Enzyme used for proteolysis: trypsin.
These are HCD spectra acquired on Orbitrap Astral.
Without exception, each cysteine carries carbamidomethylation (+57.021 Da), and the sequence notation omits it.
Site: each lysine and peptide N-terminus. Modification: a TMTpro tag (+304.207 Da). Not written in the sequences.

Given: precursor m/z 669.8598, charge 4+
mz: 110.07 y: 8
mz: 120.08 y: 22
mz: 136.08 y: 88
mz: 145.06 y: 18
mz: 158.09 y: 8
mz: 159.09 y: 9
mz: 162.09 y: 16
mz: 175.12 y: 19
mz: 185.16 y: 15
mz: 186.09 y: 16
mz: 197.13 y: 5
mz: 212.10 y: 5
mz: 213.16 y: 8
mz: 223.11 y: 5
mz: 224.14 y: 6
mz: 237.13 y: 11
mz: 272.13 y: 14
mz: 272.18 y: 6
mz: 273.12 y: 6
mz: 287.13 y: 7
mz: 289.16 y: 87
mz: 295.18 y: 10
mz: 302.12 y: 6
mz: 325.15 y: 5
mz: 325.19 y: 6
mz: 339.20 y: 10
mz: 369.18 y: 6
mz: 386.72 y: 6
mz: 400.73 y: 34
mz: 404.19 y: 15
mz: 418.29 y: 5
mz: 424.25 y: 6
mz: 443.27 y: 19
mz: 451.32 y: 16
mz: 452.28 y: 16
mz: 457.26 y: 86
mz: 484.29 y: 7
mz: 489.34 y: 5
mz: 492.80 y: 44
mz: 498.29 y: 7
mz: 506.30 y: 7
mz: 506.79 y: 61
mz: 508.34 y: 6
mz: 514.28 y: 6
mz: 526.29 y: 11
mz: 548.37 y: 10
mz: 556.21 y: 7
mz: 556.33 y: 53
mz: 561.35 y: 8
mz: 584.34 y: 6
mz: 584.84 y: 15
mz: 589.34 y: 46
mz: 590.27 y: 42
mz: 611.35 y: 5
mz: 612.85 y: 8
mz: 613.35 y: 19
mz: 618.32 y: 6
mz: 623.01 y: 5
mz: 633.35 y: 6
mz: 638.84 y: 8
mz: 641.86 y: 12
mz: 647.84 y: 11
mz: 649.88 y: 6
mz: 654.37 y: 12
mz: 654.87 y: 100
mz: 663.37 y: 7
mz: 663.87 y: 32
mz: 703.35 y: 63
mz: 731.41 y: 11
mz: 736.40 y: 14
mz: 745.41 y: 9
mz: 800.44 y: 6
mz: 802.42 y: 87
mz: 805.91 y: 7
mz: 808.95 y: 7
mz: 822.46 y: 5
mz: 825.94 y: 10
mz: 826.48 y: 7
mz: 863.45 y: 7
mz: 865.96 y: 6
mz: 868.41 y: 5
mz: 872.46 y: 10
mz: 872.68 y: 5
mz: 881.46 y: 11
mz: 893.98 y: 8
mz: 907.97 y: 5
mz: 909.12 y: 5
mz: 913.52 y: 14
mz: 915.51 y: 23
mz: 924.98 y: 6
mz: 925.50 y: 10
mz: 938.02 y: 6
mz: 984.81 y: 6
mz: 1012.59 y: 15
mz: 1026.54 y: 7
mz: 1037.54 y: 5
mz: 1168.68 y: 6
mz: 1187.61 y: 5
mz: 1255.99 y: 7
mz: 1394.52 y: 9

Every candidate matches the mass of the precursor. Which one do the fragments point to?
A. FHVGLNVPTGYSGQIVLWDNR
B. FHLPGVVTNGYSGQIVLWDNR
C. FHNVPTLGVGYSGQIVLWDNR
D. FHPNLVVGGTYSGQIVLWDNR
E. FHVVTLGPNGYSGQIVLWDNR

D, which is FHPNLVVGGTYSGQIVLWDNR. In terms of matched b and y ions, the counts are 17 for A, 15 for B, 15 for C, 24 for D and 15 for E.

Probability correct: 99%
Interpreted peaks:
ion	m/z
imm. H	110.07
imm. F	120.08
imm. Y	136.08
SG internal	145.06
y_1-NH3	158.09
imm. W	159.09
y_1	175.12
LV-CO internal	185.16
GQ internal	186.09
PN internal	212.10
LV internal	213.16
y_2-NH3	272.13
SGQ internal	273.12
y_4-NH3 2+	287.13
y_2	289.16
b_2 2+	295.18
WD internal	302.12
PNL internal	325.19
b_4 2+	400.73
y_3	404.19
PNLV internal	424.25
b_1	452.28
b_5 2+	457.26
b_6-NH3 2+	498.29
b_6 2+	506.79
b_7 2+	556.33
a_2	561.35
b_8 2+	584.84
b_2	589.34
y_4	590.27
b_9 2+	613.35
b_10-H2O 2+	654.87
b_10 2+	663.87
y_5	703.35
b_11-H2O 2+	736.40
b_11 2+	745.41
b_4	800.44
y_6	802.42
b_14-H2O 2+	872.46
b_14 2+	881.46
b_5	913.52
y_7	915.51
b_6	1012.59
y_8-NH3	1026.54
b_8	1168.68
y_10	1187.61